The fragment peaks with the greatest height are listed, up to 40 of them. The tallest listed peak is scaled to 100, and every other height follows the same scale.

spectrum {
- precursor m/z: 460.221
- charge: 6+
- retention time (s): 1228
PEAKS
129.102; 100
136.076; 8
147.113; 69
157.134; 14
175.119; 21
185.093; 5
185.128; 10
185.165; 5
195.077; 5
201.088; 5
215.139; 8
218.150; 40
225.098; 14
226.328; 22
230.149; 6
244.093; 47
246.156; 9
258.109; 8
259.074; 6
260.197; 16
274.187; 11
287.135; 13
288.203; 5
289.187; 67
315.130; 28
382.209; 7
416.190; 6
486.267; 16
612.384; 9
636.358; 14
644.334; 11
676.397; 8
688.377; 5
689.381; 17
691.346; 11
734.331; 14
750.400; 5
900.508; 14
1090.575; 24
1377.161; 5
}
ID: SHSSQPSDHHETPPAAPDKNPHNIR
Posterior probability: 90%
PTMs: none; Theoretical neutral mass: 2755.2811 Da; Matched intensity: 12%; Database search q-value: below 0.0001; Stretches of unproven order: S1-H2, S3-A16, P17-K19, P21-N23
Peak annotations: [(175.119, "y1"), (225.098, "b2"), (288.203, "y2"), (636.358, "y5"), (750.400, "y6"), (1090.575, "y9")]

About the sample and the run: Sample species: Rattus norvegicus. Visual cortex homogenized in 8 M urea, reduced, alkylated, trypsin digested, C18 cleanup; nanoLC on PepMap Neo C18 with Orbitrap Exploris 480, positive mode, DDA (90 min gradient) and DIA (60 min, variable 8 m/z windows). Sample conditions: strain: Brown Norway; material: visual cortex. The digestion used trypsin. Instrument of acquisition: Orbitrap Exploris 480.